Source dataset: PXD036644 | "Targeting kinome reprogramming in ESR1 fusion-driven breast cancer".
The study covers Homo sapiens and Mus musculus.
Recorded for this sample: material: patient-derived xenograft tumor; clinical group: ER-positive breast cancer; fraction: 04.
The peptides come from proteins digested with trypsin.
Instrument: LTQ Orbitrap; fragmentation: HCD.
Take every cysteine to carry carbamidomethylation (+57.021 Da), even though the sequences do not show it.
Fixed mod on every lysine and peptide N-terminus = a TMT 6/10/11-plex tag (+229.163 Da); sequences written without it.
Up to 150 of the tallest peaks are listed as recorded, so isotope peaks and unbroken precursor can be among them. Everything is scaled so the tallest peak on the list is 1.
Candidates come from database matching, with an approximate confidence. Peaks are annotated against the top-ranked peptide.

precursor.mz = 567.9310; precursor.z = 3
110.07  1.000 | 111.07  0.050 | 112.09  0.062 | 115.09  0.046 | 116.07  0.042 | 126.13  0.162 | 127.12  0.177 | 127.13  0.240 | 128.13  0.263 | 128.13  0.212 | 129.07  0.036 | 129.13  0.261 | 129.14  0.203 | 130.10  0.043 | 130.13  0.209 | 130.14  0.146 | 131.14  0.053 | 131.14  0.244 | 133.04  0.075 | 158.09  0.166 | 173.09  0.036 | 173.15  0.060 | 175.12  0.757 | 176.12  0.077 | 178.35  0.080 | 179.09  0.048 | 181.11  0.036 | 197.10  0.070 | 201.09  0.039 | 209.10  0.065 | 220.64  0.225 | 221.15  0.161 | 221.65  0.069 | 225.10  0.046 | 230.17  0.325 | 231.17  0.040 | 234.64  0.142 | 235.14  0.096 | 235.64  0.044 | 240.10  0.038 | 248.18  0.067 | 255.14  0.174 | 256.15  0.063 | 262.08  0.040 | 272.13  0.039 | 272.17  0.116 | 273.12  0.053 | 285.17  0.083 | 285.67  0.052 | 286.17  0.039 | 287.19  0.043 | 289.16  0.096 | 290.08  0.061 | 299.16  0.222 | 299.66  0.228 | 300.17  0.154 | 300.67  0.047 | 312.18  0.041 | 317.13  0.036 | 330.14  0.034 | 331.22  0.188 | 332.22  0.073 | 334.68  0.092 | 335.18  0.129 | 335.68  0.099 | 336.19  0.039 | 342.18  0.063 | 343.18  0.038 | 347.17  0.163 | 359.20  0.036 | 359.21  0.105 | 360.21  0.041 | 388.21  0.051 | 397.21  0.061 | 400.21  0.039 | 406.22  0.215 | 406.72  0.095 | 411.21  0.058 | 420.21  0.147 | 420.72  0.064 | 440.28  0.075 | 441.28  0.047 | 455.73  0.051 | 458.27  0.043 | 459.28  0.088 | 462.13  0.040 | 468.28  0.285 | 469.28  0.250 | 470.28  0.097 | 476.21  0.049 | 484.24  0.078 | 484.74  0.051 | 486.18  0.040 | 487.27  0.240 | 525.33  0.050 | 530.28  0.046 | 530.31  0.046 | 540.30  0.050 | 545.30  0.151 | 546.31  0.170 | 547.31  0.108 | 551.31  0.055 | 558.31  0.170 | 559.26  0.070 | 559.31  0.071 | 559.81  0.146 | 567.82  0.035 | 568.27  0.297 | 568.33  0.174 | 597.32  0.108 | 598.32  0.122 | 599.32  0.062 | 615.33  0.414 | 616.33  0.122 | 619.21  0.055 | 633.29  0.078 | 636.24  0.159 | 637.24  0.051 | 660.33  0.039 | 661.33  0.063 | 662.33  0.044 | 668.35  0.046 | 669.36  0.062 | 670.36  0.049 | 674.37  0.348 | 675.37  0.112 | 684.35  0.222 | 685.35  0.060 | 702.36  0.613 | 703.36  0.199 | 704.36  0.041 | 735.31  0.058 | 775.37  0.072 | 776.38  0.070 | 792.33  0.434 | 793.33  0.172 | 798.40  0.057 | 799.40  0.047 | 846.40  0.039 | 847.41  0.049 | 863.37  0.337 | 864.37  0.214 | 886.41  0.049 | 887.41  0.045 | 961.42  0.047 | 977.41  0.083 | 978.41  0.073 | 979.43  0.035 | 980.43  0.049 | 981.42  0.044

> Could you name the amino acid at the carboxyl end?
R, arginine.

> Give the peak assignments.
175.12: y1 +R, 347.17: y3 +GD, 476.21: y4 +E, 636.24: y5 +C, 735.31: y6 +V, 792.33: y7 +G, 863.37: y8 +A, 359.21: b1 +E, 487.27: b2 +Q, 558.31: b3 +A, 615.33: b4 +G, 702.36: b5 +S, 420.21: b6^2 +H, 455.73: b7^2 +A, 484.24: b8^2 +G, 158.09: y1-17, 272.13: y2-18, 273.12: y2-17, 330.14: y3-17, 619.21: y5-17, 540.30: b3-18, 597.32: b4-18, 684.35: b5-18, 411.21: b6-18^2, 331.22: a1, 459.28: a2, 530.31: a3, 674.37: a5, 129.07: int AG, 181.11: int HA-28, 197.10: int SH-28, 209.10: int HA, 225.10: int SH, 262.08: int CE-28, 290.08: int CE, 317.13: int GVC, 462.13: int CEGD, 110.07: immonium H, 112.09: immonium R-17, 133.04: immonium C(cam), 230.17: intact tag, 126.13: reporter, 127.12: reporter, 127.13: reporter, 128.13: reporter, 128.13: reporter, 129.13: reporter, 129.14: reporter, 130.13: reporter, 130.14: reporter, 131.14: reporter, 131.14: reporter, 111.07: immonium H M+1, 176.12: y1 M+1, 231.17: intact tag M+1, 332.22: a1 M+1, 420.72: b6^2 M+1, 484.74: b8^2 M+1, 559.31: b3 M+1, 616.33: b4 M+1, 637.24: y5 M+1, 675.37: a5 M+1, 685.35: b5-18 M+1, 703.36: b5 M+1, 704.36: b5 M+2, 793.33: y7 M+1, 864.37: y8 M+1

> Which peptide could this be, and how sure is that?
EQAGSHAGVCEGDR
ID confidence: very high, 99%
Next best: none close

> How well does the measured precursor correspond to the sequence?
Referenced to the computed m/z of 567.9319, the error is -1.6 ppm.

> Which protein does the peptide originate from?
Isoform 2 of SH2B adapter protein 1 (Sh2b1, Q91ZM2-2, Mus musculus), residues 634 to 647.